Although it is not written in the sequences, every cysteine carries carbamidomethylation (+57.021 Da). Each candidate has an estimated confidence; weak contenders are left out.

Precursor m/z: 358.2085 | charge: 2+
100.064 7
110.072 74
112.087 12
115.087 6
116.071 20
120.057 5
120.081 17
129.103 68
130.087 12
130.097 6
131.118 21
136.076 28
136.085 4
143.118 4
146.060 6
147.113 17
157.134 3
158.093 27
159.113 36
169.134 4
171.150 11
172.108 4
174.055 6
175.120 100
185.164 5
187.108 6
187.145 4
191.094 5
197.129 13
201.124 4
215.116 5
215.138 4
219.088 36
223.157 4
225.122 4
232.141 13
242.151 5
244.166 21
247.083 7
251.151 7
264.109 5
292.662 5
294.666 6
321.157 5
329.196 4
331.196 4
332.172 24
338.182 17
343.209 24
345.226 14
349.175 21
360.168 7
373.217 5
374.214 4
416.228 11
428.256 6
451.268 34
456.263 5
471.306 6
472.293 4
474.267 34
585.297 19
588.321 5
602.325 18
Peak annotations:
- y1, 175.120
- y2, 232.141
- y3, 345.226
- y4, 474.267
- y6, 602.325
- b3, 242.151
- y1-17, 158.093
- y2-17, 215.116
- y4-18, 456.263
- y6-17, 585.297
- y6-18^2+, 292.662
- a2, 157.134
- immonium R-17, 112.087
Best hit: LAGELGR (low); or VAAELGR (very low)
Precursor neutral mass: 714.402 Da

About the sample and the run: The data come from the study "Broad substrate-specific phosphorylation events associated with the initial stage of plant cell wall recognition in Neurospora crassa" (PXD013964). Derived from Neurospora crassa. Conditions of this sample: strain: FGSC 2489; genotype: wild type; medium: Vogel's salts, pre-grown on 2% sucrose; treatment: D-xylose; dose: 2 mM; time: 2 minute. Protease used: trypsin. Instrument of acquisition: Q Exactive.